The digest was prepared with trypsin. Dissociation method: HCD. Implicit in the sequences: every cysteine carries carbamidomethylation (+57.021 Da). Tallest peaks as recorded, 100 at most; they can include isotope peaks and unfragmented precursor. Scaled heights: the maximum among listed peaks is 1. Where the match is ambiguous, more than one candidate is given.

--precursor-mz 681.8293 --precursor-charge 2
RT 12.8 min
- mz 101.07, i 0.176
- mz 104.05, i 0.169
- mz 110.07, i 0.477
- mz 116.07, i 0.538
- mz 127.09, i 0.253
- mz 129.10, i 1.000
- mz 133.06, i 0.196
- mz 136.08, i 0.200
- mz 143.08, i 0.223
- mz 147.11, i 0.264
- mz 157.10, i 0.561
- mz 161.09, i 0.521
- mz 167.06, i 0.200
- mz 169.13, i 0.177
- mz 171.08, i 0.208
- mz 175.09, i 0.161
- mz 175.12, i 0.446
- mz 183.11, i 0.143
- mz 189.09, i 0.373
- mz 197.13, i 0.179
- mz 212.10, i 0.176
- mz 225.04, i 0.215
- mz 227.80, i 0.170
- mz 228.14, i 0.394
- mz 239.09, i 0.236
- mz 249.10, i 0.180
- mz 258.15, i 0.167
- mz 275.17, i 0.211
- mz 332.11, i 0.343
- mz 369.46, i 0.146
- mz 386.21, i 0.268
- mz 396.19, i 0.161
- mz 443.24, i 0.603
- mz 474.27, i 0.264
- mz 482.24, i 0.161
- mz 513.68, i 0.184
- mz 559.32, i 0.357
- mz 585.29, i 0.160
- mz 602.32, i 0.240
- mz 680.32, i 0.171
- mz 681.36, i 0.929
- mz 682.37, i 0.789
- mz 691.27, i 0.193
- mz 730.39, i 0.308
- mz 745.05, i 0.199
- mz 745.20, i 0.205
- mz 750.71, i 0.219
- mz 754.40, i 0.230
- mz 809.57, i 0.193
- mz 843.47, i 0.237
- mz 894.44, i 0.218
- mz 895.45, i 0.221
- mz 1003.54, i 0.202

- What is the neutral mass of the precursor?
  The m/z less the proton mass (1.00728), all multiplied by 2, is 1361.644 Da.

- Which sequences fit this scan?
  STDDTLQQAQQK
Reliability: very strong, 99%

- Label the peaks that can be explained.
  - imm(Q), 101.07
- y1-H2O, 129.10
- y1, 147.11
- a2, 161.09
- b2-H2O, 171.08
- b2, 189.09
- y2-NH3, 258.15
- y2, 275.17
- int. TDD, 332.11
- y3-NH3, 386.21
- y4, 474.27
- y5, 602.32
- y6, 730.39
- y7, 843.47